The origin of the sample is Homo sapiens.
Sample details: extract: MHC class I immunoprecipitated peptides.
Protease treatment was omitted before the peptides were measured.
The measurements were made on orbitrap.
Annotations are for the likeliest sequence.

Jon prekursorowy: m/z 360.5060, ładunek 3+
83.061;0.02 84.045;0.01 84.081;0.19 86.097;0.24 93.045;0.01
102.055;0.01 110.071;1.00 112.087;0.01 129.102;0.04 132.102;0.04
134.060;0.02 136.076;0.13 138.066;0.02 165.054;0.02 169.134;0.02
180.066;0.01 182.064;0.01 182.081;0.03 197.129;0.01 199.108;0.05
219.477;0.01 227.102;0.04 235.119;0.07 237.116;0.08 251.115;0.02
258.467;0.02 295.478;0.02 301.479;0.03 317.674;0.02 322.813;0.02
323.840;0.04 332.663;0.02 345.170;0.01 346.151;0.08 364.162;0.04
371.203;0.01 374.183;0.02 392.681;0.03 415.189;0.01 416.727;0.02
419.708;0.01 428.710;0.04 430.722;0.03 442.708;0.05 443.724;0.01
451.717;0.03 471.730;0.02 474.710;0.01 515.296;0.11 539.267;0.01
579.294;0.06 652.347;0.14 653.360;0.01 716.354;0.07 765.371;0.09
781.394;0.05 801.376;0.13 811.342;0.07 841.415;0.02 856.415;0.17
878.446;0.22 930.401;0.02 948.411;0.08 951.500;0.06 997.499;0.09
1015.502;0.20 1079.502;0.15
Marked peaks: {"y1+ +L": 132.10, "y5+": 579.29, "y6+ +H": 716.35, "y8++ +PE": 471.73, "b2+ +HP": 235.12, "b3+ +E": 364.16, "b4++ +H": 251.12, "b7+ +SRG": 801.38, "b8+ +M[+15.9949]": 948.41, "b8++": 474.71, "y5-CH4SO+": 515.30, "y7-CH4SO+": 781.39, "y8-CH4SO+": 878.45, "b3-H2O+": 346.15, "b7-NH3++": 392.68, "b8-H2O+": 930.40, "parent+": 1079.50, "internal-PE-CO": 199.11, "internal-PE": 227.10, "immonium E-H2O": 84.05, "immonium L/I": 86.10, "immonium E": 102.06, "immonium H": 110.07, "immonium R-NH3": 112.09}
Top candidate: HPEHSRGM[+15.9949]L
How sure: very strong, 99%
Other contenders: nothing close
Mods: oxidation on M8 | Formula: C44H70N16O14S | Calculated mass: 1078.4978 Da | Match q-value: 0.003 | Protein match: 45 kDa calcium-binding protein (SDF4, Q9BRK5) | Position in protein: 226-234 | Observed mass: 1078.496 Da